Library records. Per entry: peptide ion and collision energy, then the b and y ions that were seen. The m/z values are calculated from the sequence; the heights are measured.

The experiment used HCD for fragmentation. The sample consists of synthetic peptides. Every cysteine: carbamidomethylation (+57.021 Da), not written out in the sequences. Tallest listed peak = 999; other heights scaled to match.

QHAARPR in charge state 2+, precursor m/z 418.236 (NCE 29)
175.119	753	y1+
266.125	272	b2+
272.172	454	y2+
285.677	68	y5++
331.180	201	b6++
354.207	994	y6++
499.310	208	y4+
570.347	999	y5+
661.353	90	b6+
707.406	58	y6+

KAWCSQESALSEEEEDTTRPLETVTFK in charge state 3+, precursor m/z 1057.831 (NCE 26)
147.113	705	y1+
294.181	998	y2+
386.219	512	b3+
395.229	999	y3+
494.297	169	y4+
546.249	363	b4+
581.271	120	b10++
595.345	319	y5+
633.281	146	b5+
646.864	711	y11++
704.378	263	y12++
833.420	255	y14++
890.383	308	b7+
897.941	354	y15++
934.524	263	y8+
962.463	318	y16++
977.415	182	b8+
1005.979	682	y17++
1048.452	278	b9+
1062.521	553	y18++
1098.039	388	y19++
1119.484	506	b19++
1141.555	707	y20++
1161.536	401	b10+
1206.077	740	y21++
1248.568	160	b11+
1270.106	449	y22++
1289.074	617	b22++
1292.721	188	y11+
1313.622	855	y23++
1339.598	496	b23++
1389.132	651	b24++
1393.637	739	y24++
1439.656	510	b25++
1486.677	484	y25++
1506.653	124	b13+
1513.190	166	b26++
1522.195	514	y26++
1879.765	124	b16+

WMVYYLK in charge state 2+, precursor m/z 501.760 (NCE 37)
147.113	959	y1+
260.197	999	y2+
318.127	240	b2+
417.195	58	b3+
423.260	721	y3+
586.324	410	y4+
685.392	446	y5+
816.432	246	y6+

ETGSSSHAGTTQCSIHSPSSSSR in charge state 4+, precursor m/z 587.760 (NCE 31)
175.119	78	y1+
231.098	56	b2+
310.654	75	y6++
349.183	47	y3+
354.170	72	y7++
422.699	258	y8++
436.215	88	y4+
522.757	104	y10++
523.247	128	y5+
600.608	128	y17+++
602.772	397	y11++
620.300	865	y6+
629.619	140	y18+++
658.629	173	y19+++
666.802	56	y12++
686.274	63	b7+
687.640	92	y20+++
706.647	491	y21+++
707.332	999	y7+
717.326	188	y13++
740.330	72	y22+++
796.360	250	y15++
831.879	201	y16++
844.391	322	y8+
900.408	56	y17++
957.475	53	y9+
1044.507	53	y10+

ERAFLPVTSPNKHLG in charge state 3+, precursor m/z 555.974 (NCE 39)
189.123	40	y2+
252.632	5	b4++
286.151	22	b2+
309.174	27	b5++
326.182	177	y3+
333.190	91	y6++
357.188	31	b3+
357.700	105	b6++
376.706	20	y7++
407.235	4	b7++
427.230	39	y8++
454.277	37	y4+
457.758	14	b8++
504.257	279	b4+
525.291	9	y10++
568.320	31	y5+
617.341	999	b5+
665.373	124	y6+
714.393	18	b6+
752.405	41	y7+
768.936	6	y14++
813.462	84	b7+
853.453	58	y8+
914.509	10	b8+
952.521	14	y9+
1001.541	6	b9+
1049.574	8	y10+
1340.732	8	b12+

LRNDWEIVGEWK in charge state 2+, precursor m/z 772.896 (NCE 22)
147.113	244	y1+
333.192	999	y2+
499.262	473	b4+
519.256	351	y4+
618.325	108	y5+
731.409	80	y6+
814.384	261	b6+
927.468	142	b7+
1026.537	373	b8+
1046.531	493	y8+
1083.558	107	b9+
1212.601	918	b10+
1398.680	147	b11+

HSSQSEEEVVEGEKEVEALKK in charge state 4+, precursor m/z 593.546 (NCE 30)
130.102	11	y3+++
147.113	118	y1+
220.598	26	b4++
225.098	65	b2+
264.114	41	b5++
275.208	83	y2+
312.130	12	b3+
328.635	52	b6++
344.224	22	y6++
388.292	27	y3+
393.157	92	b7++
440.189	322	b4+
453.589	90	y12+++
457.678	108	b8++
459.329	67	y4+
472.792	33	y8++
486.612	57	y13+++
507.212	58	b9++
527.221	286	b5+
565.824	354	y10++
572.640	18	y15+++
630.346	568	y11++
656.263	382	b6+
679.880	999	y12++
729.414	553	y13++
785.306	195	b7+
793.935	513	y14++
842.868	31	b15++
858.457	496	y15++
914.349	314	b8+
922.978	56	y16++
966.494	33	y17++
1013.417	123	b9+
1130.642	37	y10+
1259.684	19	y11+

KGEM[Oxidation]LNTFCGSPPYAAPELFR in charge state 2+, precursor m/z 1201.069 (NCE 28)
175.119	117	y1+
315.166	31	b3+
322.187	21	y2+
435.271	95	y3+
462.202	22	b4+
575.286	80	b5+
661.367	459	y5+
689.329	73	b6+
732.404	242	y6+
790.376	57	b7+
803.441	131	y7+
919.416	26	b17++
937.445	99	b8+
1063.557	79	y9+
1097.475	48	b9+
1154.497	41	b10+
1160.610	999	y10+
1241.529	300	b11+
1247.642	95	y11+
1304.663	204	y12+
1464.694	184	y13+
1598.698	28	b14+
1611.762	95	y14+
1669.735	45	b15+
1712.810	56	y15+
1740.772	74	b16+
1826.853	49	y16+